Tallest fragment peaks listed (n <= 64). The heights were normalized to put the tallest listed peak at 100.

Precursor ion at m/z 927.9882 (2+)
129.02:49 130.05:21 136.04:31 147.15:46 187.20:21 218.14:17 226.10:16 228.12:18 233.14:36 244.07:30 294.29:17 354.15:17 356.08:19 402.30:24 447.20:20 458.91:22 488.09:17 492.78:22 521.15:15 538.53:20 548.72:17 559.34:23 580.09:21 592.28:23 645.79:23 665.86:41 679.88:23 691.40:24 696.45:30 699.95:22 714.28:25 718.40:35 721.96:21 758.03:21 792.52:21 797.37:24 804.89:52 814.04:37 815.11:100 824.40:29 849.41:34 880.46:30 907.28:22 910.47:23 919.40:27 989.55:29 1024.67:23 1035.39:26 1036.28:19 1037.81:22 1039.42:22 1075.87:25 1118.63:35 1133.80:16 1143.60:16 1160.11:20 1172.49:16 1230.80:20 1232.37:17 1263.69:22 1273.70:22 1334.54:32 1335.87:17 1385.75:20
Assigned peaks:
147.15,y1 +K
294.29,y2 +F
521.15,y5 +GVA
592.28,y6 +A
691.40,y7 +V
1143.60,y11
1385.75,y13 +LE
228.12,b2 +VQ
1263.69,b13
1334.54,b14 +A
129.02,y1-H2O
447.20,y4-NH3
Shortlist:
#1 VQGGGALEDSHLVAGVAFK | 99%
Bond coverage: 8 of 18 | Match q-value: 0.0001 | Precursor neutral mass: 1853.962 Da

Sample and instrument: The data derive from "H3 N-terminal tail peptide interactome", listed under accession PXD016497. Sample source (organism): Xenopus laevis. Experimental condition: material: egg extract; extract: biotinylated H3.3 N-terminal tail peptide pull-down, streptavidin beads. Proteins were digested with trypsin. Acquisition: HCD on Orbitrap Fusion. Expect fragment mass errors of up to 0.5 m/z.